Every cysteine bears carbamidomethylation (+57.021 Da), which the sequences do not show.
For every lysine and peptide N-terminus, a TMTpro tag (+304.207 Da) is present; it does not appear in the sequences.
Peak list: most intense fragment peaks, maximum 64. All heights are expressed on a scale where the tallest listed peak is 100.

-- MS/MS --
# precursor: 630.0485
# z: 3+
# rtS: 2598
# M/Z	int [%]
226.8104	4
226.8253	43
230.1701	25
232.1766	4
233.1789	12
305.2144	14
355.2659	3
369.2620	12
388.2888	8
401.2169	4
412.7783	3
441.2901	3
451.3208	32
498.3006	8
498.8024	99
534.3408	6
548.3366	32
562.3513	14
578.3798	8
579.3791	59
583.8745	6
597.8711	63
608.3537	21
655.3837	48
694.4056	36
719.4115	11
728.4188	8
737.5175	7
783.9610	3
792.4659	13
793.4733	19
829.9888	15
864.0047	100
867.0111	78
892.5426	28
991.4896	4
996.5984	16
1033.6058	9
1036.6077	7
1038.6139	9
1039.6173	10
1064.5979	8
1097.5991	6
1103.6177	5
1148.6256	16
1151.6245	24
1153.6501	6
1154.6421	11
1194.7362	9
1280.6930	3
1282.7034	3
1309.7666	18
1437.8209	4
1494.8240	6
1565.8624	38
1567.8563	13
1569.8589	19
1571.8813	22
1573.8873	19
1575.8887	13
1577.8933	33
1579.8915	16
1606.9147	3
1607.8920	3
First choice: KSGDVVDQK
Reliability: 99%
Mods: only the fixed ones | Chemical formula: C64[13C]21H145N15[15N]6O25 | Calculated monoisotopic mass: 1887.1247 Da | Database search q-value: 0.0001 | Protein match: HD-GYP domain-containing protein (Bd1822, Q6MM25) | Protein positions: 174-182
Assigned peaks: y1 451.3208; y2 579.3791; y3 694.4056; y4 793.4733; y5 892.5426; y7 1064.5979; y8 1151.6245; b1 737.5175; b1(2+) 369.2620; b2(2+) 412.7783; b3(2+) 441.2901; b4 996.5984; b4(2+) 498.8024; b5(2+) 548.3366; b6 1194.7362; b6(2+) 597.8711; b7 1309.7666; b7(2+) 655.3837; b8 1437.8209; b8(2+) 719.4115; y2-17 562.3513; tag ion 305.2144

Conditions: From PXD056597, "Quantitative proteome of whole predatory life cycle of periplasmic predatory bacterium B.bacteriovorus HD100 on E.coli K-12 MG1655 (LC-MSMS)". In terms of species, the sample is from Bdellovibrio bacteriovorus HD100. Protein digestion was performed with trypsin. Acquisition instrument: Orbitrap Fusion Lumos.